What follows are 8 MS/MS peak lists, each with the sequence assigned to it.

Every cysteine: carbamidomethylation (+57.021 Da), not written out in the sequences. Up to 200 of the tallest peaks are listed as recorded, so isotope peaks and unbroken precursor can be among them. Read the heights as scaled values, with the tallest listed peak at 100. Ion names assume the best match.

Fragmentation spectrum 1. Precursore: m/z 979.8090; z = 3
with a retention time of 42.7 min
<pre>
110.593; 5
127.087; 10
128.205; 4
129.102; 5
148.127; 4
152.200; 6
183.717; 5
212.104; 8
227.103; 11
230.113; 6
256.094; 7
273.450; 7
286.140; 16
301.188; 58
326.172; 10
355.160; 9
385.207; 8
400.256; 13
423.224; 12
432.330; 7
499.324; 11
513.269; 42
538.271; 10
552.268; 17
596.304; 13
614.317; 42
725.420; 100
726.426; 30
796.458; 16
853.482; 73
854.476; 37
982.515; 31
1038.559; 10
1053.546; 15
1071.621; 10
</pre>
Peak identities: y_1-H2O 129.10, QT-H2O internal 212.10, PE internal 227.10, QT internal 230.11, VDA internal 286.14, y_3 301.19, PDL internal 326.17, EGAP internal 355.16, EVVG internal 385.21, y_4 400.26, PPDL internal 423.22, y_5 499.32, PPDLE internal 552.27, y_7 725.42, y_7 isotope 726.43, y_8 796.46, y_9 853.48, y_10 982.52
Interpretation: [+42.0106]-TGSVQTPPDLESSEEVDAAEGAPEVVGPK, 90%
Precursor error: +9.4 ppm
Explained intensity: 65%
Organism: Homo sapiens
Precursor neutral mass: 2936.405 Da

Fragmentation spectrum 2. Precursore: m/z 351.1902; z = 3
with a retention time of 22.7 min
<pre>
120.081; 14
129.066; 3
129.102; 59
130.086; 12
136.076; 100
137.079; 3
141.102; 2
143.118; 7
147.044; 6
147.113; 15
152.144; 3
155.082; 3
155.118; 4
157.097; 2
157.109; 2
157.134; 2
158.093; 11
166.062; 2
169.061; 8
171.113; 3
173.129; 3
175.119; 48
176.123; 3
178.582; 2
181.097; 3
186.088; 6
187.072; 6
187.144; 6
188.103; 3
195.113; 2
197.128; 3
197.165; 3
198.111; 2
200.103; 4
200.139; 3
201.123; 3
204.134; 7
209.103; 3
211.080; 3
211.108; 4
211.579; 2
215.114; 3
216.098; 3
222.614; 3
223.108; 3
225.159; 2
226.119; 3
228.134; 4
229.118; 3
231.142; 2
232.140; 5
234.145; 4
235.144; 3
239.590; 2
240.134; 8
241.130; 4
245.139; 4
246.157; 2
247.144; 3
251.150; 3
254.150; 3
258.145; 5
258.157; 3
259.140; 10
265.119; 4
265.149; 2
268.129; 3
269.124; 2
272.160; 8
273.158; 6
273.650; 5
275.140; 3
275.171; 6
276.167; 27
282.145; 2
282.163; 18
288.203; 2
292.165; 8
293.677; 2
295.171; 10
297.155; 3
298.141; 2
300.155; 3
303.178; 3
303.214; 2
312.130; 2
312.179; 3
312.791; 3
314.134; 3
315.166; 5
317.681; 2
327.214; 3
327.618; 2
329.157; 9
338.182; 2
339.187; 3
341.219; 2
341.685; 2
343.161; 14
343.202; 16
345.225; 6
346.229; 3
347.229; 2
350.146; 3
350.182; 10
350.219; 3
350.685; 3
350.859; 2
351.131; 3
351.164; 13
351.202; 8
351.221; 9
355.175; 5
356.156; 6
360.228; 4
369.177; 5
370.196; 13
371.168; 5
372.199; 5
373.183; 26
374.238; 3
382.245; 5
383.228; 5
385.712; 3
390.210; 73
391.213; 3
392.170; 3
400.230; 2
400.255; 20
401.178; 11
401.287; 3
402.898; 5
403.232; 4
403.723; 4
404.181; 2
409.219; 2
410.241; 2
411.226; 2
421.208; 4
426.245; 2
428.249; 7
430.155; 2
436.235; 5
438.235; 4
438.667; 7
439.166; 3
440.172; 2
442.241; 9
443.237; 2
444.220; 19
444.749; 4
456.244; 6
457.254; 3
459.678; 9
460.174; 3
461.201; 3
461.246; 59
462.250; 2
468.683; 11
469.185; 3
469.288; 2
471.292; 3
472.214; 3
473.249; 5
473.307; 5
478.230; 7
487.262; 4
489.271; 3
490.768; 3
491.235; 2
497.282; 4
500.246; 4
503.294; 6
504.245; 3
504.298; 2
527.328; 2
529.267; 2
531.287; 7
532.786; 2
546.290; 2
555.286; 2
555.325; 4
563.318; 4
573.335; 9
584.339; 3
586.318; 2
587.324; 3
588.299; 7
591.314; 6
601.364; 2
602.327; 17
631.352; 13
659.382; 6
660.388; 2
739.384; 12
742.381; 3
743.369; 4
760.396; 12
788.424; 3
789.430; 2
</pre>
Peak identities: imm Y 136.08, imm Y isotope 137.08, GL-CO internal 143.12, y_1-H2O 157.11, y_1-NH3 158.09, EG-H2O internal 169.06, GL internal 171.11, y_1 175.12, y_1 isotope 176.12, AN internal 186.09, EG internal 187.07, NT-CO internal 188.10, b_3^2 211.11, NT internal 216.10, y_4-NH3^2 222.61, KE-H2O internal 240.13, KE internal 258.15, y_2-H2O 258.16, y_2-NH3 259.14, b_2-NH3 275.14, y_2 276.17, EGL-H2O internal 282.15, b_2 292.17, KEG-H2O internal 297.16, EGL internal 300.16, KEG internal 315.17, y_3-H2O 372.20, y_3-NH3 373.18, y_3 390.21, y_3 isotope 391.21, b_3-NH3 404.18, b_3 421.21, KEGL internal 428.25, y_8-NH3^2 436.24, y_4-H2O 443.24, y_4-NH3 444.22, y_8^2 444.75, b_4-NH3 461.20, y_4 461.25, y_4 isotope 462.25, b_4 478.23, a_5 563.32, b_5 591.31, y_6 631.35, y_7-H2O 742.38, y_7-NH3 743.37, y_7 760.40
Interpretation: YKEGLANTR, 99%
Precursor error: +2.8 ppm
Explained intensity: 42%
Organism: Homo sapiens
Precursor neutral mass: 1050.549 Da

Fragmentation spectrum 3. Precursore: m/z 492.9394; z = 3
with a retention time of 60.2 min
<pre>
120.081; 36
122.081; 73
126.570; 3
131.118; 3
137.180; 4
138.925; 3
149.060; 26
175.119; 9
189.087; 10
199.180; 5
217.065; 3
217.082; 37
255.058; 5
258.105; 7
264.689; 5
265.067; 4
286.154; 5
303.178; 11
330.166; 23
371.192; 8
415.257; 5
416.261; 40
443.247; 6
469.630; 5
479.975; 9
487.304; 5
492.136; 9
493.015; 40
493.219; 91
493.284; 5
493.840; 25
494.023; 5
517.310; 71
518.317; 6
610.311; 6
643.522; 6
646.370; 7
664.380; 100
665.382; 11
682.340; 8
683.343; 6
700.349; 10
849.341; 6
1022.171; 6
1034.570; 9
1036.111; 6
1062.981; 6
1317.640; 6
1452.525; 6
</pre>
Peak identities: imm F 120.08, y_1 175.12, a_2 189.09, b_2 217.08, y_2-NH3 286.15, y_2 303.18, b_3 330.17, IQE internal 371.19, a_4 415.26, y_3 416.26, b_4 443.25, y_4 517.31, y_4 isotope 518.32, y_5-H2O 646.37, y_5 664.38, y_5 isotope 665.38, b_6-H2O 682.34, b_6-H2O isotope 683.34, b_6 700.35, y_8 1034.57
Interpretation: SELIQELFTLQR, 99%
Precursor error: -1.4 ppm
Explained intensity: 52%
Organism: Homo sapiens
Precursor neutral mass: 1475.796 Da

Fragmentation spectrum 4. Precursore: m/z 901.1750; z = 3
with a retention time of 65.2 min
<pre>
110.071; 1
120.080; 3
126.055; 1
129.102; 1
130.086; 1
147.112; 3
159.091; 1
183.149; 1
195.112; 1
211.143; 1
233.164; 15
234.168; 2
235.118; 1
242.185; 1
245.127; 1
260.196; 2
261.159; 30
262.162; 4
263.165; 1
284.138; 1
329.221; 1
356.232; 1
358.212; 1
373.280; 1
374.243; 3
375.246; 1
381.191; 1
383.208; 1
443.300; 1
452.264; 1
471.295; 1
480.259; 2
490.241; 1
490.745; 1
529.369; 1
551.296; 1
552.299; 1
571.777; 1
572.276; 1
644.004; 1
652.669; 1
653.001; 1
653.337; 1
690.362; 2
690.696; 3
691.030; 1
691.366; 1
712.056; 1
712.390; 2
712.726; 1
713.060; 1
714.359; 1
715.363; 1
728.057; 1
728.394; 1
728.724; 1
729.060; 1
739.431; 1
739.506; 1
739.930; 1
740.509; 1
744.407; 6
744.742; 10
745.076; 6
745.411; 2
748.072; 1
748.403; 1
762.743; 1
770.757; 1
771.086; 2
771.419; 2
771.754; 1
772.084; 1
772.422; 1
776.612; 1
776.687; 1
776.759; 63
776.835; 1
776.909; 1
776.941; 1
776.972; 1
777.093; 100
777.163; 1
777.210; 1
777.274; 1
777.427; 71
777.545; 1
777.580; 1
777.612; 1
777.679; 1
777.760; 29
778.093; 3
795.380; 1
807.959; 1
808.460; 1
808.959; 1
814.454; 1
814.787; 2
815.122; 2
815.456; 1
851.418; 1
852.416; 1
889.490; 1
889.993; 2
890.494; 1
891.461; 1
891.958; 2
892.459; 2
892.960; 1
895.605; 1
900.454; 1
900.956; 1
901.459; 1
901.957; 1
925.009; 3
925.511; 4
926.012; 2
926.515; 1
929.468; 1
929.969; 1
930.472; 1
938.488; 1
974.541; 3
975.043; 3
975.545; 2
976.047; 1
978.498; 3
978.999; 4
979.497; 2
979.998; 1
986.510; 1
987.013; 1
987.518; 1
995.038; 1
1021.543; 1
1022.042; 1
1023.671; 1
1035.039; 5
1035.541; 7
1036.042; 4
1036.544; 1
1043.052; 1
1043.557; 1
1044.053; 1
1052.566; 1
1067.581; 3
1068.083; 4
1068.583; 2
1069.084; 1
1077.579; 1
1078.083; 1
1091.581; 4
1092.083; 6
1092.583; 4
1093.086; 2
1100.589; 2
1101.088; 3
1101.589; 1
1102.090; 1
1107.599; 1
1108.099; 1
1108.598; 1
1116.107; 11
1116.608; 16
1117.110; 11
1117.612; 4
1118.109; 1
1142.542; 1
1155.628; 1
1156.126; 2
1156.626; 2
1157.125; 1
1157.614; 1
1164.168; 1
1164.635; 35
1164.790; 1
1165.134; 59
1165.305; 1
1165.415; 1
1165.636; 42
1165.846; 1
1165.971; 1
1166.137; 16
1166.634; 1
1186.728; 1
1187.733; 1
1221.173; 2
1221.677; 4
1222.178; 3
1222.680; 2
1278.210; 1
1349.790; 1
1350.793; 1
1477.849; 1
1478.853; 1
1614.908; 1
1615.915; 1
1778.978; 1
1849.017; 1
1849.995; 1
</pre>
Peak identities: imm H 110.07, imm F 120.08, y_1-H2O 129.10, y_1-NH3 130.09, y_1 147.11, imm W 159.09, IP-CO internal 183.15, PP internal 195.11, IP internal 211.14, a_2 233.16, a_2 isotope 234.17, y_2-H2O 242.19, y_2 260.20, b_2 261.16, b_2 isotope 262.16, b_2 2nd isotope 263.17, PW internal 284.14, b_3-H2O 356.23, y_3 373.28, b_3 374.24, b_3 isotope 375.25, PPW internal 381.19, PWV internal 383.21, a_4 443.30, b_4 471.30, PPWV internal 480.26, y_5 529.37, PPWVA internal 551.30, PPWVA internal isotope 552.30, PPWVAY internal 714.36, PPWVAY internal isotope 715.36, y_12^2 739.43, y_7 739.51, y_12^2 isotope 739.93, y_7 isotope 740.51, y_19^3 776.76, y_13^2 807.96, y_13^2 isotope 808.46, y_13^2 2nd isotope 808.96, y_20^3 814.45, y_20^3 isotope 814.79, y_20^3 2nd isotope 815.12, y_20^3 3rd isotope 815.46, y_14^2 889.49, y_14^2 isotope 889.99, y_14^2 2nd isotope 890.49, y_8 895.61, y_15^2 925.01, y_15^2 isotope 925.51, y_15^2 2nd isotope 926.01, y_15^2 3rd isotope 926.52, y_16^2 974.54, y_16^2 isotope 975.04, y_16^2 2nd isotope 975.55, y_16^2 3rd isotope 976.05, y_9 1023.67, y_17^2 1067.58, y_17^2 isotope 1068.08, y_17^2 2nd isotope 1068.58, y_17^2 3rd isotope 1069.08, y_18-NH3^2 1107.60, y_18-NH3^2 isotope 1108.10, y_18-NH3^2 2nd isotope 1108.60, y_18^2 1116.11, y_18^2 isotope 1116.61, y_18^2 2nd isotope 1117.11, y_18^2 3rd isotope 1117.61, y_19^2 1164.64, y_19^2 isotope 1165.13, y_19^2 2nd isotope 1165.64, y_19^2 3rd isotope 1166.14, y_10 1186.73, y_10 isotope 1187.73, y_20^2 1221.17, y_20^2 isotope 1221.68, y_20^2 2nd isotope 1222.18, y_20^2 3rd isotope 1222.68, b_21^2 1278.21, y_11 1349.79, y_11 isotope 1350.79, y_12 1477.85, y_12 isotope 1478.85, y_13 1614.91, y_13 isotope 1615.92, y_15 1849.02
Interpretation: FLIPPWVAYHQYYQRPIGVLLK, 99%
Precursor error: +3.2 ppm
Explained intensity: 54%
Organism: Homo sapiens
Precursor neutral mass: 2700.503 Da

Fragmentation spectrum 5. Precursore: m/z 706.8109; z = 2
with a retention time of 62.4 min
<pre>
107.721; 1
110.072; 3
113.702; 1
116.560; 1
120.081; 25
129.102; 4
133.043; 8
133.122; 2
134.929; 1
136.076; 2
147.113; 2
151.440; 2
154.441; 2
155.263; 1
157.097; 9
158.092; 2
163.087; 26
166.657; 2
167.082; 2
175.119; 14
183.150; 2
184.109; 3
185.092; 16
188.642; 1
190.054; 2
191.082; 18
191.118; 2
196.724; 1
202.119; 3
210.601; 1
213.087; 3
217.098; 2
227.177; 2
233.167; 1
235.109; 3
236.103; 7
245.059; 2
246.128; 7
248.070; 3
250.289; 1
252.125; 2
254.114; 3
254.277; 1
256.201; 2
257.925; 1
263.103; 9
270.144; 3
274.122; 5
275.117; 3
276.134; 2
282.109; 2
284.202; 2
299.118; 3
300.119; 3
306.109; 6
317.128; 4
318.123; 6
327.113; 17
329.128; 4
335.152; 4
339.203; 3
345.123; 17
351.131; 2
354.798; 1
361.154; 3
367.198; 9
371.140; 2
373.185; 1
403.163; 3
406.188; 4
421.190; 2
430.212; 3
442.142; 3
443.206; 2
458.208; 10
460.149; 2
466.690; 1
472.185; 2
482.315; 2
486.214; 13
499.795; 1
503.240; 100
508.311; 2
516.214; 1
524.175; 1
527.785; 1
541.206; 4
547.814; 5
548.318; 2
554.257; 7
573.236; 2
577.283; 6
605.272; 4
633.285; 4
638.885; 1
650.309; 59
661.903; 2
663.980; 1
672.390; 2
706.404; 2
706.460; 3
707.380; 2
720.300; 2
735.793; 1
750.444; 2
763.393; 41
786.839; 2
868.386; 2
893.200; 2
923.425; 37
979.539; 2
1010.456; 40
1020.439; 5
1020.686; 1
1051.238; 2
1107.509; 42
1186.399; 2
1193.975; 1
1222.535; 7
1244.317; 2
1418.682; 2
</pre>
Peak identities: imm F 120.08, imm C(cam) 133.04, PS-CO internal 157.10, y_1-NH3 158.09, a_1 163.09, PS-H2O internal 167.08, y_1 175.12, PS internal 185.09, b_1 191.08, DP internal 213.09, CL-CO internal 246.13, SC internal 248.07, CL internal 274.12, DPS-H2O internal 282.11, DPS internal 300.12, b_2 306.11, y_2-NH3 318.12, PSC-H2O internal 327.11, PAC internal 329.13, y_2 335.15, PSC internal 345.12, SCL internal 361.15, b_3 403.16, y_3 406.19, CLF internal 421.19, PSCL internal 458.21, DPSC internal 460.15, b_4-H2O 472.19, y_4-NH3 486.21, y_4 503.24, y_9^2 554.26, PSCLF internal 605.27, y_5-NH3 633.29, y_5 650.31, y_6 763.39, y_7 923.43, y_8 1010.46, y_9 1107.51, y_10 1222.54
Interpretation: [+43.0058]-FDPSCLFPACR, 99%
Precursor error: +4.2 ppm
Explained intensity: 75%
Organism: Homo sapiens
Precursor neutral mass: 1411.607 Da

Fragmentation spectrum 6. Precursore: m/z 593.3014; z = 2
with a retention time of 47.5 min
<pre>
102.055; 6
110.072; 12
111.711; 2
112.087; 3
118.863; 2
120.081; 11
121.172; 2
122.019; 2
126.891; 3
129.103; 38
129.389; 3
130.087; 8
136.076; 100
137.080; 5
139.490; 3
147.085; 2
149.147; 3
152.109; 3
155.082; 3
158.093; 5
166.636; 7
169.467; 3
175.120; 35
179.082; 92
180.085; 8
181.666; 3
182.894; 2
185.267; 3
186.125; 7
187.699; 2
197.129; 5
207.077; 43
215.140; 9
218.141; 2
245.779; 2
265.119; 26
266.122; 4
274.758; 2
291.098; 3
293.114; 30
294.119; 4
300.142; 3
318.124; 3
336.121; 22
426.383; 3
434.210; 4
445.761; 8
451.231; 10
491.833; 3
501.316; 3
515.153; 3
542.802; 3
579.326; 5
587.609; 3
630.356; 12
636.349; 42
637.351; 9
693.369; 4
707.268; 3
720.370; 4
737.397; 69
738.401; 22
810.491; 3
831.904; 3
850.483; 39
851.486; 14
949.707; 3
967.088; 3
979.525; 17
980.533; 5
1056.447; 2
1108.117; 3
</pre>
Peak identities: imm E 102.06, imm R-NH3 112.09, imm F 120.08, imm Y 136.08, imm Y isotope 137.08, y_1-NH3 158.09, y_1 175.12, a_1 179.08, a_1 isotope 180.09, GK internal 186.13, LT-H2O internal 197.13, b_1 207.08, LT internal 215.14, b_2 336.12, y_3-NH3 434.21, y_3 451.23, y_4 579.33, y_5 636.35, y_5 isotope 637.35, y_6-NH3 720.37, y_6 737.40, y_6 isotope 738.40, y_7 850.48, y_7 isotope 851.49, y_8 979.53, y_8 isotope 980.53
Interpretation: [+43.0058]-YELTGKFER, 99%
Precursor error: +4.8 ppm
Explained intensity: 71%
Organism: Homo sapiens
Precursor neutral mass: 1184.588 Da

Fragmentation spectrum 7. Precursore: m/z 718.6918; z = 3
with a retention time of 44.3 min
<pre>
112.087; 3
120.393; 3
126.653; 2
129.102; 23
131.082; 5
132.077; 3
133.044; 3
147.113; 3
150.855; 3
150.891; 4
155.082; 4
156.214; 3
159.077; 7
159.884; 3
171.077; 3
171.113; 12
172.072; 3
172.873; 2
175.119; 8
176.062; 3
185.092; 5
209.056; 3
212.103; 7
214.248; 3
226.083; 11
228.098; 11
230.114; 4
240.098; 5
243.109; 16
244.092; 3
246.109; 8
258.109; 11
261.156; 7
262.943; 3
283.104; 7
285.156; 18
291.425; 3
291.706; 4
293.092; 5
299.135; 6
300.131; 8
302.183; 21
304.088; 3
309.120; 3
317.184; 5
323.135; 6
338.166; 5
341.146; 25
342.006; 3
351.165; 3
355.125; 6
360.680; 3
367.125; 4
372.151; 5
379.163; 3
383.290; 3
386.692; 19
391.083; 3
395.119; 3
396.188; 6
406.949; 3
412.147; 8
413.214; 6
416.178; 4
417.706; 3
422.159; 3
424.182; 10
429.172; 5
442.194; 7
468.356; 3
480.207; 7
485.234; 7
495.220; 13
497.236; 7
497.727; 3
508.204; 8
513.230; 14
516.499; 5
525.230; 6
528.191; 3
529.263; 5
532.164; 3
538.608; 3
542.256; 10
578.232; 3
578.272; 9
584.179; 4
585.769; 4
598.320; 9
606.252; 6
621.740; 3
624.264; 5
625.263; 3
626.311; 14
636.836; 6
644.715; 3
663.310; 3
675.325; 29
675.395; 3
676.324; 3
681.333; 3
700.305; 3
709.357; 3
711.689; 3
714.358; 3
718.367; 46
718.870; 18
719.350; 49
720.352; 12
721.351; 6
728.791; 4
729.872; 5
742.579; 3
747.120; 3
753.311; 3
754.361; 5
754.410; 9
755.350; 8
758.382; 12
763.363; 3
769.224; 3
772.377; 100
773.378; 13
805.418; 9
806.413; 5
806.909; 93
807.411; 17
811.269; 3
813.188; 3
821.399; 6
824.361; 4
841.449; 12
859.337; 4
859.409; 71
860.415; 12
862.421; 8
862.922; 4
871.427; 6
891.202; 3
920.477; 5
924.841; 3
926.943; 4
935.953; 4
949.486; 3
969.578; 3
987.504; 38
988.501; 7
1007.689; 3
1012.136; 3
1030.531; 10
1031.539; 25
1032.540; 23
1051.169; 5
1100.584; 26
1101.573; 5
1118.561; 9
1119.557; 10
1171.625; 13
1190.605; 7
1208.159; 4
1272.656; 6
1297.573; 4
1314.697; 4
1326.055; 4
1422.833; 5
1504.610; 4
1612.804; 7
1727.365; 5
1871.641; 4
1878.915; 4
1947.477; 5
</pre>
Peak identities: imm R-NH3 112.09, imm C(cam) 133.04, PG internal 155.08, b_2 171.11, GN internal 172.07, y_1 175.12, SP internal 185.09, PGG internal 212.10, QE-CO internal 230.11, QE-H2O internal 240.10, NQ internal 243.11, GGQ[+0.9840] internal 244.09, QE internal 258.11, b_3 285.16, GNQ internal 300.13, y_6^2 338.17, EPGG internal 341.15, NQE internal 372.15, y_7^2 386.69, b_4-NH3 396.19, b_4 413.21, GNQE internal 429.17, PGGQ[+0.9840]T internal 442.19, PGGQ[+0.9840]TA internal 513.23, b_5-NH3 525.23, b_5 542.26, y_5 578.27, y_12^2 636.84, y_6 675.33, y_6 isotope 676.32, y_14^2 729.87, y_7-H2O 754.36, y_7-NH3 755.35, y_15^2 758.38, y_7 772.38, y_7 isotope 773.38, y_16^2 806.91, y_16^2 isotope 807.41, y_8 859.41, y_8 isotope 860.42, y_17-H2O^2 862.42, y_17-H2O^2 isotope 862.92, y_17^2 871.43, y_18-NH3^2 926.94, y_9 987.50, y_9 isotope 988.50, y_10 1100.58, y_11 1171.63, y_16 1612.80
Interpretation: LGNQEPGGQ[+0.9840]TALKSPPGVCSR, 99%
Precursor error: +0.0 ppm
Explained intensity: 49%
Organism: Homo sapiens
Precursor neutral mass: 2153.054 Da

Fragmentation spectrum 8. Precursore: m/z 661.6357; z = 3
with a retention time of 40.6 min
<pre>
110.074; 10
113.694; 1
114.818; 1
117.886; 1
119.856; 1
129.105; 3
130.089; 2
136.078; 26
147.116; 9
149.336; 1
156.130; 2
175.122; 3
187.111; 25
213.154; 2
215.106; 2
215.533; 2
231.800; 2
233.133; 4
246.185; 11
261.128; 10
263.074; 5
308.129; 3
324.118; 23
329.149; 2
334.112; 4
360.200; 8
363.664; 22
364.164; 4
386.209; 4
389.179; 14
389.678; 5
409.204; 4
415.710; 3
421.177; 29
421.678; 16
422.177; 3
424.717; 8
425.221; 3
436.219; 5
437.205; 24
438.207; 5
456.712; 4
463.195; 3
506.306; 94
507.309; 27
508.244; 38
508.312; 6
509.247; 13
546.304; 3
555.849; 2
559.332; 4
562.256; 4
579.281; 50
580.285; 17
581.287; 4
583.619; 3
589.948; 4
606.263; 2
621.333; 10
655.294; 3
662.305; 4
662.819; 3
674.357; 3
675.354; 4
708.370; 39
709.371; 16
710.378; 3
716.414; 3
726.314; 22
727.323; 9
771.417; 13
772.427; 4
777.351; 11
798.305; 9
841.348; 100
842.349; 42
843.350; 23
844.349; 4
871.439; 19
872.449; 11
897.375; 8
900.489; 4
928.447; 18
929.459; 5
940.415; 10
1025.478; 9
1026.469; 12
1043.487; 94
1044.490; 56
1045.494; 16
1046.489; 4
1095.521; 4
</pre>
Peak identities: imm H 110.07, y_1-H2O 129.11, y_1-NH3 130.09, imm Y 136.08, y_1 147.12, y_2 246.19, GYS internal 308.13, PYV internal 360.20, NGYS internal 422.18, y_7^2 436.22, y_4 506.31, y_4 isotope 507.31, y_4 2nd isotope 508.31, y_5 621.33, y_6 708.37, y_6 isotope 709.37, y_6 2nd isotope 710.38, y_7 871.44, y_7 isotope 872.45, y_8 928.45, y_8 isotope 929.46, y_9-NH3 1025.48, y_10-H2O 1095.52
Interpretation: CAHLAAMDANGYSDPYVK, 90%
Precursor error: +9.6 ppm
Explained intensity: 29%
Organism: Homo sapiens
Precursor neutral mass: 1981.885 Da

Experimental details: Material from Homo sapiens was analysed. enzyme=trypsin. Fragmentation method: HCD.